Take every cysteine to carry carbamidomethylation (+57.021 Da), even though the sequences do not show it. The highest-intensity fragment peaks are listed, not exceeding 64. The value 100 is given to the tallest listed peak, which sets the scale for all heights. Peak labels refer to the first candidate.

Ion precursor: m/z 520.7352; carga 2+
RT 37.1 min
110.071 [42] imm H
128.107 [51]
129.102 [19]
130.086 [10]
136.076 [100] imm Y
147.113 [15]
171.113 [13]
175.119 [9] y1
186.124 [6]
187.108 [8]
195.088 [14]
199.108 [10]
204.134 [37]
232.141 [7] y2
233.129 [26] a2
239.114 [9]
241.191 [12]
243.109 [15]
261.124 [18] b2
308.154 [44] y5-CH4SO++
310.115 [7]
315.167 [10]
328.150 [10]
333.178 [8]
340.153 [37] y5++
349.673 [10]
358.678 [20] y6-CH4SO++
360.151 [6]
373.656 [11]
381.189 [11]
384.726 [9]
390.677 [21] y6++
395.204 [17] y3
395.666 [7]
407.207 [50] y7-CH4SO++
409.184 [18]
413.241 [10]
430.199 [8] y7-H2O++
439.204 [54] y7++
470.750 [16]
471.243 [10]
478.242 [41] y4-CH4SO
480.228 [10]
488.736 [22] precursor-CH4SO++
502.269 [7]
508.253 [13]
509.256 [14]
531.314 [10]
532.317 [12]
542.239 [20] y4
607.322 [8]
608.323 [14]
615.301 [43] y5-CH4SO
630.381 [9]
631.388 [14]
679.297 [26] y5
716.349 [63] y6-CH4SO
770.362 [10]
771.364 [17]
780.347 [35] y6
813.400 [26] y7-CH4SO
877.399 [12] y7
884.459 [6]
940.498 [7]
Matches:
- YPTHM(+15.99)YGR (very high)
Mods: oxidation on M5; Chemical formula: C46H65N13O13S; Calculated mass: 1039.4546 Da; Cleavages seen: 7 of 7; Precursor neutral mass: 1039.456 Da; Order not shown by the fragments: none

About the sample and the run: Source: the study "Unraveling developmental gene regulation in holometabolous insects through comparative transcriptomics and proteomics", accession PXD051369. The sample was taken from Bombyx mori. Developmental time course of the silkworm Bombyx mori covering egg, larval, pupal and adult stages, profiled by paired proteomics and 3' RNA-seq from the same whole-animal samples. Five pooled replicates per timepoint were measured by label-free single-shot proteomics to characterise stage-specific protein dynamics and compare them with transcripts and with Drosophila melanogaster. Sample details: material: whole animal; time: egg, freshly laid (white); stage: egg. Digestion: trypsin. Fragment spectra were generated by HCD and measured on Orbitrap Exploris 480.